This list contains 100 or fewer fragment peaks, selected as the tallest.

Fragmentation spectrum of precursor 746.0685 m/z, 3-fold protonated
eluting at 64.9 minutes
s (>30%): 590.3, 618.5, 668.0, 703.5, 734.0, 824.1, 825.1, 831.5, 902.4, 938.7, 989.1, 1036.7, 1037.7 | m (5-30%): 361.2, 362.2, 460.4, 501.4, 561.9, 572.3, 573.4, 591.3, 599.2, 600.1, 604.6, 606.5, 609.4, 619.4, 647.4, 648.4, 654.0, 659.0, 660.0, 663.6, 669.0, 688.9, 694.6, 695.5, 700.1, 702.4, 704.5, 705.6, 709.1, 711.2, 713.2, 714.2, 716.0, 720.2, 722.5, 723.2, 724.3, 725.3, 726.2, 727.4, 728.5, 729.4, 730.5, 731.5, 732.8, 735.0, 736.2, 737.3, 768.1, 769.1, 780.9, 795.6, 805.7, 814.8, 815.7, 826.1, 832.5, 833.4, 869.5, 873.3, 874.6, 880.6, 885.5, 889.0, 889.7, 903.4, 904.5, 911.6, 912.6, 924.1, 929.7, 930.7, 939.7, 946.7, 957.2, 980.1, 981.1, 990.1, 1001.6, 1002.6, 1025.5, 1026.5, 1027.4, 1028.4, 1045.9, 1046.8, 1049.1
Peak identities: 824.1 y15^2+; 668.0 b12^2+; 938.7 b17^2+; 703.5 b13^2+; 902.4 y8; 590.3 b5; 989.1 b18^2+; 618.5 b11^2+; 831.5 y7; 1001.6 y9; 702.4 y6; 903.4 y8 isotope; 361.2 y3; 606.5 y11^2+; 1002.6 y9 isotope; 561.9 b10^2+; 591.3 b5 isotope; 832.5 y7 isotope; 889.0 b16^2+; 460.4 y4; 663.6 y12^2+; 768.1 b14^2+; 501.4 y9^2+; 795.6 y14^2+; 924.1 y17^2+; 1025.5 b9; 647.4 b6
Peptide candidates: {"FIETVGTYNPLVAENQVTIK": "99%"}
PTMs: none | Molecular formula: C102H162N24O32 | Bonds covered: 13 of 19 | Source protein: Small ribosomal subunit protein bS16 (rpsP, P66442)

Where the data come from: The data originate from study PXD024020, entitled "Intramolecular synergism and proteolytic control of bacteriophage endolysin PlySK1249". The study's record names Streptococcus agalactiae FSL S3-026 and Streptococcus dysgalactiae subsp. equisimilis SK1249. Peptidoglycan digests were filtered (5 kDa) and C18-desalted; gel bands and FASP-digested fractions were trypsin-digested. Nano-LC C18 reversed phase, data-dependent HCD on Q Exactive Plus or Orbitrap Fusion. The enzyme used for digestion was trypsin. Fragments were measured at unit resolution, so match them within 0.5 m/z.